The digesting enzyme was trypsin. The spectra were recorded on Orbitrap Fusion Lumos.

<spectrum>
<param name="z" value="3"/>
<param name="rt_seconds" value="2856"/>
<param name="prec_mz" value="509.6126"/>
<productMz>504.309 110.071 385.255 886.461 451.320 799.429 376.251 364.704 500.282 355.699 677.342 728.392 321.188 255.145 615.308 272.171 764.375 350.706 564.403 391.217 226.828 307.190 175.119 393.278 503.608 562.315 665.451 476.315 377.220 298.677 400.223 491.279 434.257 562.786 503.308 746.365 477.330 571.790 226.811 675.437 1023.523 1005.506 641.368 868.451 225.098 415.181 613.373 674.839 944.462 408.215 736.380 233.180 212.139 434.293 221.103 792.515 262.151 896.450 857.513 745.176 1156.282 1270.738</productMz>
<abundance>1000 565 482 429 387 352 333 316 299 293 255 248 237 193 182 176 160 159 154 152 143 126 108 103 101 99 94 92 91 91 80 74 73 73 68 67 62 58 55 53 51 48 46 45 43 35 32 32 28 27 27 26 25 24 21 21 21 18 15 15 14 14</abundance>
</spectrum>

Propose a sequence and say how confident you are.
{"(tmtpro)-AQHSALDDIPR": 0.99}

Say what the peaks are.
504.309,b2
110.071,imm(H)
385.255,y3
886.461,y8
799.429,b5
376.251,b1
364.704,b4^2+
500.282,y4
355.699,b4-H2O^2+
321.188,b3^2+
255.145,y2-NH3
615.308,y5
272.171,y2
391.217,b5-H2O^2+
175.119,y1
503.608,prec-H2O^3+
476.315,a2
400.223,b5^2+
562.786,b8-H2O^2+
571.790,b8^2+
1023.523,y9
1005.506,y9-H2O
641.368,b3
868.451,y8-H2O
225.098,int(HS)
415.181,int(ALDD)
613.373,a3